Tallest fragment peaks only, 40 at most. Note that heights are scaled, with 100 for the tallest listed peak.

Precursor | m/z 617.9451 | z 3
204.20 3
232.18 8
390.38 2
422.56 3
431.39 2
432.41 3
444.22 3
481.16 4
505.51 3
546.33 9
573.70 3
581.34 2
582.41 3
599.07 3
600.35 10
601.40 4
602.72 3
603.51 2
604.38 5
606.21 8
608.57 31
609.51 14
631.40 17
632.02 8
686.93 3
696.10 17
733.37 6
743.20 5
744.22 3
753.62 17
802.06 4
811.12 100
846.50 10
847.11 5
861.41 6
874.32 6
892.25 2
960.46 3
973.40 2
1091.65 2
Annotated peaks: 390.38 -> y3 +SKR, 604.38 -> y5 +VD, 733.37 -> y6 +E, 861.41 -> y7 +Q, 431.39 -> y7 2+, 960.46 -> y8 +V, 1091.65 -> y9 +M, 546.33 -> y9 2+, 602.72 -> y10 2+ +I, 631.40 -> y11 2+ +G, 696.10 -> y12 2+ +E, 753.62 -> y13 2+ +D, 811.12 -> y14 2+ +D, 846.50 -> y15 2+ +A, 232.18 -> b2 +C[Carbamidomethyl]A, 892.25 -> b8, 686.93 -> y12-H2O 2+, 743.20 -> b7-H2O, 874.32 -> b8-H2O, 973.40 -> b9-H2O, 744.22 -> b7-H2O isotope
Best match: C[Carbamidomethyl]ADDEGIMVQEVDSKR
How sure: almost certain
Modified residues: carbamidomethylation on C1
Calculated mass: 1850.8139 Da
Share of listed intensity explained: 66%
Bonds covered: 12 of 15
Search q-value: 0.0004
Organism: Saccharomyces cerevisiae
Neutral mass: 1850.813 Da
Residues the ladder does not order: V12-D13, S14-R16

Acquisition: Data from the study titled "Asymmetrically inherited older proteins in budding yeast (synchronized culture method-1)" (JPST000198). Species: Saccharomyces cerevisiae. The study looks for older proteins that are asymmetrically kept by budding yeast mother cells during division. Cells were synchronized in G1 with alpha-factor mating pheromone, then grown through one cycle while newly made proteins were labelled with a stable isotope amino acid. Mother and daughter cells were then separated and analysed in three datasets, each split into fractions. Conditions of this sample: material: daughter cells; treatment: alpha-factor synchronization; time: one cell cycle after G1 release; fraction: fraction 2. The digest was prepared with trypsin. These spectra were measured on LTQ Orbitrap. Fragments were measured at unit resolution, so match them within 0.5 m/z.